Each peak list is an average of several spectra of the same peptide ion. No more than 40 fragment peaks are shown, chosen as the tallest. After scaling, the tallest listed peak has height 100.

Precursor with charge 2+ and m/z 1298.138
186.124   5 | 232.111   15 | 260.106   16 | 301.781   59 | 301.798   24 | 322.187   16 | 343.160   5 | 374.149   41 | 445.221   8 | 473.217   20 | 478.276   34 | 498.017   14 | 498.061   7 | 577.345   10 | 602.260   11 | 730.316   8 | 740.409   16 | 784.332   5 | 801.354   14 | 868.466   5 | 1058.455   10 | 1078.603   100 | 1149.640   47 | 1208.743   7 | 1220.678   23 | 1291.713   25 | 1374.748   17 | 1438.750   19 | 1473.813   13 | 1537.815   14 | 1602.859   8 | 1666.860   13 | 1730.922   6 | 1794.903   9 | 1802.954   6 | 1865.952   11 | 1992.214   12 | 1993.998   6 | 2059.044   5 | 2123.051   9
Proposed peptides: {"C[Carbamidomethyl]VNVEQAQEVM[Oxidation]AAAPLQYVGVFR": "99%"}
Modified residues: carbamidomethylation on C1 and oxidation on M11
Theoretical neutral mass: 2594.2621 Da
Bonds covered: 18 of 22
Identified fragments:
| m/z | ion |
|---|---|
| 232.111 | a2 |
| 260.106 | b2 |
| 322.187 | y2 |
| 343.160 | internal-NVE |
| 374.149 | b3 |
| 445.221 | a4 |
| 473.217 | b4 |
| 478.276 | y4 |
| 577.345 | y5 |
| 602.260 | b5 |
| 730.316 | b6 |
| 740.409 | y6 |
| 784.332 | b7-NH3 |
| 801.354 | b7 |
| 868.466 | y7 |
| 1058.455 | b9 |
| 1078.603 | y9 |
| 1149.640 | y10 |
| 1220.678 | y11 |
| 1291.713 | y12 |
| 1374.748 | y13-CH4SO |
| 1438.750 | y13 |
| 1473.813 | y14-CH4SO |
| 1537.815 | y14 |
| 1602.859 | y15-CH4SO |
| 1666.860 | y15 |
| 1730.922 | y16-CH4SO |
| 1794.903 | y16 |
| 1865.952 | y17 |
| 1993.998 | y18 |
| 2059.044 | y19-CH4SO |
| 2123.051 | y19 |

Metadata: Material from Escherichia coli was analysed. Note that fragmentation was by HCD.